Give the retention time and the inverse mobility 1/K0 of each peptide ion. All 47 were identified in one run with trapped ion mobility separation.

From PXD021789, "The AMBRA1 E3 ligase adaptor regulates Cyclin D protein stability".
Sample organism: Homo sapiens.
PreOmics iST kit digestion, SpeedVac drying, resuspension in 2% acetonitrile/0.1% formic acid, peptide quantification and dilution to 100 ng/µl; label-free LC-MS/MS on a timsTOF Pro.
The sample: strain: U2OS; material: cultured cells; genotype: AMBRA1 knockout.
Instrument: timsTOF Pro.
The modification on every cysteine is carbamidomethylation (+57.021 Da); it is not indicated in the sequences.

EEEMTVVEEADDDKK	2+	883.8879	14.2	1.093
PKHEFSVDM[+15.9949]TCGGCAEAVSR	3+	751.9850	10.5	0.917
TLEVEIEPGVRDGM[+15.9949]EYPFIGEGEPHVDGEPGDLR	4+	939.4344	26.0	1.117
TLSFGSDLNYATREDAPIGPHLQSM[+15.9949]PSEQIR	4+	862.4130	23.3	0.994
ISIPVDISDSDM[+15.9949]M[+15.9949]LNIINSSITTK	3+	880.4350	30.4	1.007
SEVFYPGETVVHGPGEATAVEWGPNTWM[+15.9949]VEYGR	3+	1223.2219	29.1	1.128
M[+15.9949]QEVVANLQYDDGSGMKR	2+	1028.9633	14.9	1.230
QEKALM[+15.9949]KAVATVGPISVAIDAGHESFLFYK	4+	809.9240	45.7	0.901
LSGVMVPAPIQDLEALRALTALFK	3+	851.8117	45.0	1.095
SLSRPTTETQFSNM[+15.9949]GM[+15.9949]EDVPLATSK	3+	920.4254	17.1	0.992
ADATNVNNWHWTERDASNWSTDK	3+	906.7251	18.8	1.020
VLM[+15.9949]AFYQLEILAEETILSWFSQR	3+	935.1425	47.2	1.160
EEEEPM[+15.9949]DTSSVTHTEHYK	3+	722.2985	7.0	0.949
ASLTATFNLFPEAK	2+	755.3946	22.8	1.062
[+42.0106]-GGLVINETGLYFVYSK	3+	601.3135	22.7	0.899
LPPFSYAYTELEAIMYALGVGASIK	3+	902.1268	47.1	1.143
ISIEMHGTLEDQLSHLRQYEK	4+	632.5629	23.6	0.884
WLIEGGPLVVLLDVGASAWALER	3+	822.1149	47.0	1.089
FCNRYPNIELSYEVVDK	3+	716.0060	22.1	0.896
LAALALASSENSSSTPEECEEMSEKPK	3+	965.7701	18.4	1.124
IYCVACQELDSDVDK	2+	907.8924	17.5	1.108
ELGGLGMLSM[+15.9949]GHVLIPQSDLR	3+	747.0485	27.7	0.946
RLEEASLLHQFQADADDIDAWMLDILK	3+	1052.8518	43.4	1.111
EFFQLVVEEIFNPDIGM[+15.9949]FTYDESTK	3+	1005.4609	44.0	1.054
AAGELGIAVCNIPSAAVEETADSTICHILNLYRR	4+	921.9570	39.7	1.108
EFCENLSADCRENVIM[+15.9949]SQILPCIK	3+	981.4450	25.3	1.019
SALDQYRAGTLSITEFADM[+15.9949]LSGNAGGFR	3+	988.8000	33.2	1.045
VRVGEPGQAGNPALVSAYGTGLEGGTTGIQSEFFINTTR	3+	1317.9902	29.2	1.196
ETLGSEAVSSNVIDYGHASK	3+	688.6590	17.4	0.916
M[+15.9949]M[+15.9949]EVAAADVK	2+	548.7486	5.9	0.881
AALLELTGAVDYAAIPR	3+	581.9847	29.7	0.908
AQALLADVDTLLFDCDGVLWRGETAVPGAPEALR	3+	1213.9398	39.8	1.166
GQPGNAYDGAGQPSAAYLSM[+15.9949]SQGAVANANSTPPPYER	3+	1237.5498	20.2	1.128
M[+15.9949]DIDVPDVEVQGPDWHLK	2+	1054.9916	24.3	1.193
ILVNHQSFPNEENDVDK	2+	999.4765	14.1	1.159
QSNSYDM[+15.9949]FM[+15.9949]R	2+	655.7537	9.4	0.925
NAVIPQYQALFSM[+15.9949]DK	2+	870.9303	24.7	1.126
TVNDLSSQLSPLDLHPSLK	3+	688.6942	24.3	0.938
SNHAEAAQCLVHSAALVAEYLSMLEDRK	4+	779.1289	37.5	1.021
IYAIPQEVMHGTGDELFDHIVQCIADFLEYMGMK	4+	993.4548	47.1	1.017
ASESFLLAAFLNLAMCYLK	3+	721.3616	47.1	0.978
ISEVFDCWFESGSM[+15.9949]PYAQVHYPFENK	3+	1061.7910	30.8	1.053
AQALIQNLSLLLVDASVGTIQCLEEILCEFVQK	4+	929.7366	47.5	1.127
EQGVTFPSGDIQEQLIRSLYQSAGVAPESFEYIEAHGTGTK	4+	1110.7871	37.4	1.252
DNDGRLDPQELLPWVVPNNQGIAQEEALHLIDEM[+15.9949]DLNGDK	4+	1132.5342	36.5	0.998
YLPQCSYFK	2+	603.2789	16.6	0.903
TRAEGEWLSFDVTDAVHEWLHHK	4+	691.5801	31.0	0.935